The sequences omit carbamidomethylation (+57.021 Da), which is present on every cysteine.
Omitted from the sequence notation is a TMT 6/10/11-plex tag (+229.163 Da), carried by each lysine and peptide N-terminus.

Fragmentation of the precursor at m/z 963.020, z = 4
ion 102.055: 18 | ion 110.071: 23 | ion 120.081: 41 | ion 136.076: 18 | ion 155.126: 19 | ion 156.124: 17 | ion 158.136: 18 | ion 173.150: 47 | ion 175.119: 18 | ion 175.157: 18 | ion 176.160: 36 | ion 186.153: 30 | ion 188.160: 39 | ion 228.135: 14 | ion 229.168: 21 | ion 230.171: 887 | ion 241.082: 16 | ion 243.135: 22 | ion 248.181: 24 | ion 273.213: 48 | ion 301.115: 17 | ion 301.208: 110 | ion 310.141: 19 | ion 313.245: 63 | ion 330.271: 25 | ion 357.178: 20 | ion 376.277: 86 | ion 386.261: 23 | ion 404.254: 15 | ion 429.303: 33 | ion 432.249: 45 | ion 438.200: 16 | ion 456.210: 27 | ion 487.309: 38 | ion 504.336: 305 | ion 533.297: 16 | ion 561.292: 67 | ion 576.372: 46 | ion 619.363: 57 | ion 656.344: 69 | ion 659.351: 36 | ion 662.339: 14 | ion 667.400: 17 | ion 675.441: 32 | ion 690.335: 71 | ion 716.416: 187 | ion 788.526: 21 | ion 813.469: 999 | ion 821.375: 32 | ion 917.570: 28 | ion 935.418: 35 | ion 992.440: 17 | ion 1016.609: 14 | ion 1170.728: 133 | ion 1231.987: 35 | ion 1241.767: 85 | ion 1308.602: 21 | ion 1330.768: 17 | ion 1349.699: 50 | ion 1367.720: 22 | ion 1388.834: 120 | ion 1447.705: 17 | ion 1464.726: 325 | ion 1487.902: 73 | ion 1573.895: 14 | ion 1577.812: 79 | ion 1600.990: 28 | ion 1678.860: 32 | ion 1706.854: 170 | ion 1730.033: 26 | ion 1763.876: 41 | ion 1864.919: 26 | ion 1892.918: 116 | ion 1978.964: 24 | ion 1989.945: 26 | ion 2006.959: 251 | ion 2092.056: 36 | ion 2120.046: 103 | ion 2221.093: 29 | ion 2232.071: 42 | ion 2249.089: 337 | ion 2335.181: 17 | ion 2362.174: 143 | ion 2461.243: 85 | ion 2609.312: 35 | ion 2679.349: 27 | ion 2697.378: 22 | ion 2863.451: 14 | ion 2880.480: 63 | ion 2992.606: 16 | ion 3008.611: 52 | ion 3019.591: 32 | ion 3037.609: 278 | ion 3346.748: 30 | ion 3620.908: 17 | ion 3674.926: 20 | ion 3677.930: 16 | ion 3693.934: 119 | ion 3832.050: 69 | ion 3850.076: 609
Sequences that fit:
1. AMEEMNGKDLEGENIEIVFAKPPDQK (confidence 99%)
Elemental formula: C158[13C]16H282N36[15N]4O52S2
Matched intensity: 73%
Cleavages seen: 25 of 25
From protein: Heterogeneous nuclear ribonucleoprotein Q (SYNCRIP, O60506)
Position in protein: 387-412
Observed mass: 3848.051 Da
Stretches of unproven order: none
Annotated peaks: 102.055 [Imm-E] | 120.081 [Imm-F] | 228.135 [internal NI] | 230.171 [tag ion] | 243.135 [internal LE] | 273.213 [a1] | 301.115 [internal GEN] | 301.208 [b1] | 310.141 [internal PPD] | 357.178 [internal ENI] | 376.277 [y1] | 404.254 [a2] | 429.303 [internal AK] | 432.249 [b2] | 438.200 [internal PPDQ] | 487.309 [y2-NH3] | 504.336 [y2] | 533.297 [a3] | 561.292 [b3] | 576.372 [internal FAK] | 619.363 [y3] | 662.339 [a4] | 667.400 [internal KPPD] | 675.441 [internal VFAK] | 690.335 [b4] | 716.416 [y4] | 813.469 [y5] | 821.375 [b5] | 935.418 [b6] | 992.440 [b7] | 1170.728 [y6] | 1241.767 [y7] | 1349.699 [b8] | 1388.834 [y8] | 1447.705 [b9-NH3] | 1464.726 [b9] | 1487.902 [y9] | 1577.812 [b10] | 1600.990 [y10] | 1678.860 [a11] | 1706.854 [b11] | 1730.033 [y11] | 1763.876 [b12] | 1864.919 [a13] | 1892.918 [b13] | 1978.964 [a14] | 1989.945 [b14-NH3] | 2006.959 [b14] | 2092.056 [a15] | 2120.046 [b15] | 2221.093 [a16] | 2232.071 [b16-NH3] | 2249.089 [b16] | 2362.174 [b17] | 2461.243 [b18] | 2679.349 [b20] | 3019.591 [b21-NH3]

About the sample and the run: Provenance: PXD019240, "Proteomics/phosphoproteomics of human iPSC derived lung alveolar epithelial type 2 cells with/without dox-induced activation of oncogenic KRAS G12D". Organism of origin: Homo sapiens. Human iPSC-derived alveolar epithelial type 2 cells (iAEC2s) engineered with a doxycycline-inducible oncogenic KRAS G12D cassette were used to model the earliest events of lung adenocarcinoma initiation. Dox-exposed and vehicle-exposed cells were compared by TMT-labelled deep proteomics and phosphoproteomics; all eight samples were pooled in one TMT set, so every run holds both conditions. Sample conditions: strain: iPSC line with NKX2-1 GFP and SFTPC tdTomato reporters; material: iPSC-derived alveolar epithelial type 2 cells; genotype: doxycycline-inducible KRAS G12D in AAVS1; extract: whole proteome; tmt mix: doxycycline vs vehicle. Enzyme: trypsin. The measurements were made on Q Exactive HF-X. Where isotope peaks gave a fragment's charge, it was converted to its singly charged m/z.